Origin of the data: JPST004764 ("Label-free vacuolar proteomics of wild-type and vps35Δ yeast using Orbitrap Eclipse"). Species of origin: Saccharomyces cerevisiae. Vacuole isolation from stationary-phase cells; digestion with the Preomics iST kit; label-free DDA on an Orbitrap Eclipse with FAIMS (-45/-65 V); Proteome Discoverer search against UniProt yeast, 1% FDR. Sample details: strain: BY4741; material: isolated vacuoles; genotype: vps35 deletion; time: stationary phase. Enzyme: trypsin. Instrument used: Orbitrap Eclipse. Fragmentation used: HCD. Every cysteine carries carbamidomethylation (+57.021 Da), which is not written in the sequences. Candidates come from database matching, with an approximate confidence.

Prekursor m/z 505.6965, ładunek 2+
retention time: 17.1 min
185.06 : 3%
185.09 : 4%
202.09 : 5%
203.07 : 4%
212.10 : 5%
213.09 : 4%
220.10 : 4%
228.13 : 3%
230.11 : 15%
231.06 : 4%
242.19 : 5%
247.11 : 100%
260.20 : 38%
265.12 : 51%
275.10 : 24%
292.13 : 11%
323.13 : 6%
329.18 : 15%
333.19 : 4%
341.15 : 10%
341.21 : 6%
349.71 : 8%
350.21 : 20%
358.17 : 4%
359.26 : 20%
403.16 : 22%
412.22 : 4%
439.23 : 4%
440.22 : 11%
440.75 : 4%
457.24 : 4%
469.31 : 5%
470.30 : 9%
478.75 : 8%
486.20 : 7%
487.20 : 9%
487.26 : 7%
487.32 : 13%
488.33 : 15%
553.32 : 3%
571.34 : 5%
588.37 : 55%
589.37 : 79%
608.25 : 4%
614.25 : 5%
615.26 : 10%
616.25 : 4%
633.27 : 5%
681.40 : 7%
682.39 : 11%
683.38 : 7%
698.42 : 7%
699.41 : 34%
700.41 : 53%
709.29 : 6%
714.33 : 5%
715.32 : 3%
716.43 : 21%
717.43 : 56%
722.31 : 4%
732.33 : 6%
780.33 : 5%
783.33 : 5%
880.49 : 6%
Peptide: DDATDCWK (prob. 0.90)
Modifications: only the fixed ones
Molecular formula: C41H59N11O17S
Monoisotopic mass: 1009.3811 Da
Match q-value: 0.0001
Measured neutral mass: 1009.378 Da
Marked peaks: {"203.07": "a2", "231.06": "b2", "333.19": "y2", "608.25": "y4", "709.29": "y5", "780.33": "y6"}